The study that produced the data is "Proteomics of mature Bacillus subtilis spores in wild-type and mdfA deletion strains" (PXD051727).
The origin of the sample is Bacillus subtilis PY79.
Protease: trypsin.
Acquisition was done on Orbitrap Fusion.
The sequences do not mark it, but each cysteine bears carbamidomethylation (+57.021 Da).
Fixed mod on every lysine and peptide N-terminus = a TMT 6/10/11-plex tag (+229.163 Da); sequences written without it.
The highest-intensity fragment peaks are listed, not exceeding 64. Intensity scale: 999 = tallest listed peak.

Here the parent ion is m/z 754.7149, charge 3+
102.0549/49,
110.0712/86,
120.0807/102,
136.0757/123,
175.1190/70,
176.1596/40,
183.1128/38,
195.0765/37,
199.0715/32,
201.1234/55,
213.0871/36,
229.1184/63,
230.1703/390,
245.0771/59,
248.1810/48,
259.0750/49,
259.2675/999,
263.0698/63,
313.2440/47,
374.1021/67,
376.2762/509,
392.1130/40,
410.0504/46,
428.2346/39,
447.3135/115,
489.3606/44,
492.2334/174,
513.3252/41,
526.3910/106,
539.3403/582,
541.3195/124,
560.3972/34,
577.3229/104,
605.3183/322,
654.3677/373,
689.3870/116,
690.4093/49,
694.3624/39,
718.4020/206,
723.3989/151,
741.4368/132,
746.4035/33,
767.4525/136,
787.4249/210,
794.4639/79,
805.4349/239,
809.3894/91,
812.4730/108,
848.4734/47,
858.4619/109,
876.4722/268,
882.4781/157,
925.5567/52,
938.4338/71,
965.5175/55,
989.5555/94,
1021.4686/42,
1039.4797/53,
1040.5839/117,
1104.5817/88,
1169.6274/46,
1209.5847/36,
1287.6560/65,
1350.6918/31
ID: DM[Oxidation]LISALDEM[Oxidation]DLDYK
ID confidence: 99%
PTMs: oxidation on M2 and oxidation on M10 | Calculated monoisotopic mass: 2261.1213 Da | Error: +0.7 ppm | Matched intensity: 66% | Cleavages seen: 12 of 14 | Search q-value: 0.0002 | Protein match: Putative ribosomal RNA large subunit methyltransferase YwbD (ywbD, P39587) | Location: 138-152 | Species: Bacillus subtilis | Observed mass: 2261.123 Da | Residues whose order the peaks leave open: D1-M2, E9-M10
Fragment ions:
102.0549/49 immonium E,
110.0712/86 ?,
120.0807/102 ?,
136.0757/123 immonium Y,
175.1190/70 ?,
176.1596/40 ?,
183.1128/38 internal IS-18,
195.0765/37 ?,
199.0715/32 ?,
201.1234/55 internal IS,
213.0871/36 ?,
229.1184/63 internal LD,
230.1703/390 cleaved tag,
245.0771/59 internal DE,
248.1810/48 ?,
259.0750/49 ?,
259.2675/999 ?,
263.0698/63 internal M[Oxidation]D,
313.2440/47 ?,
374.1021/67 internal DEM[Oxidation]-18,
376.2762/509 y1,
392.1130/40 internal DEM[Oxidation],
410.0504/46 ?,
428.2346/39 b2-64,
447.3135/115 ?,
489.3606/44 ?,
492.2334/174 b2,
513.3252/41 ?,
526.3910/106 ?,
539.3403/582 y2,
541.3195/124 b3-64,
560.3972/34 ?,
577.3229/104 a3,
605.3183/322 b3,
654.3677/373 y3,
689.3870/116 ?,
690.4093/49 a4,
694.3624/39 ?,
718.4020/206 b4,
723.3989/151 ?,
741.4368/132 b5-64,
746.4035/33 ?,
767.4525/136 y4,
787.4249/210 b5-18,
794.4639/79 ?,
805.4349/239 b5,
809.3894/91 ?,
812.4730/108 b6-64,
848.4734/47 a6,
858.4619/109 b6-18,
876.4722/268 b6,
882.4781/157 y5,
925.5567/52 b7-64,
938.4338/71 ?,
965.5175/55 y6-64,
989.5555/94 b7,
1021.4686/42 ?,
1039.4797/53 ?,
1040.5839/117 b8-64,
1104.5817/88 b8,
1169.6274/46 b9-64,
1209.5847/36 y8-64,
1287.6560/65 ?,
1350.6918/31 ?
Further peaks fit a co-eluting peptide: EATYDETIDSFTTIAK, charge 3, m/z 755.06; its peaks: y2 447.3135; y3 560.3972; b4 694.3624; b5 809.3894; b6 938.4338; b7 1039.4797